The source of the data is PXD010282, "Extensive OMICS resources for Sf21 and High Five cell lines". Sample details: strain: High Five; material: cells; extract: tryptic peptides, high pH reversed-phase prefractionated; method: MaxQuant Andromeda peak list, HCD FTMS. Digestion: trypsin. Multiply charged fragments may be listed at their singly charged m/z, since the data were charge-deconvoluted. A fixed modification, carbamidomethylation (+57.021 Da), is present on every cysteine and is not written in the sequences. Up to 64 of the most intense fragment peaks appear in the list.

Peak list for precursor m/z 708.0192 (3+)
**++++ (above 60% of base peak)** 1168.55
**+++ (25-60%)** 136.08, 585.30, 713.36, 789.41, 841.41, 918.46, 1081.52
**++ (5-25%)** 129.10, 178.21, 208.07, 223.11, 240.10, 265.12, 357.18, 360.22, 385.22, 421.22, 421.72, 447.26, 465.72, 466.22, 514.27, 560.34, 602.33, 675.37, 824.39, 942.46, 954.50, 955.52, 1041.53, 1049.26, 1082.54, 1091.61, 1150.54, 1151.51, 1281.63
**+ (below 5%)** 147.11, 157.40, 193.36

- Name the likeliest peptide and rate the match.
  KQQEAQQISYENDLSNVK [secure, 99%]

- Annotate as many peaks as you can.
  {"y(1)-H2O+": 129.10, "imm Y": 136.08, "y(1)+": 147.11, "b(6)++": 357.18, "y(3)+": 360.22, "b(3)+": 385.22, "b(7)++": 421.22, "y(4)+": 447.26, "b(4)+": 514.27, "y(5)+": 560.34, "b(5)+": 585.30, "y(6)+": 675.37, "b(6)+": 713.36, "y(7)+": 789.41, "b(7)-NH3+": 824.39, "b(7)+": 841.41, "y(8)+": 918.46, "b(8)+": 954.50, "b(9)+": 1041.53, "y(9)+": 1081.52, "y(10)-H2O+": 1150.54, "y(10)-NH3+": 1151.51, "y(10)+": 1168.55, "y(11)+": 1281.63}

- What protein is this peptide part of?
  Bromodomain-containing protein 7-like (LOC113501386, A0A7E5WCE7, Trichoplusia ni), residues 402 to 419.

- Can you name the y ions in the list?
  y1, y3, y4, y5, y6, y7, y8, y9, y10 and y11.

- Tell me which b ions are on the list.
  b3, b4, b5, b6, b7, b8 and b9.

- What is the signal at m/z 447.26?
  m/z 447.26 is labelled y(4)+, which refers to the last 4 residues (SNVK), charge 1+.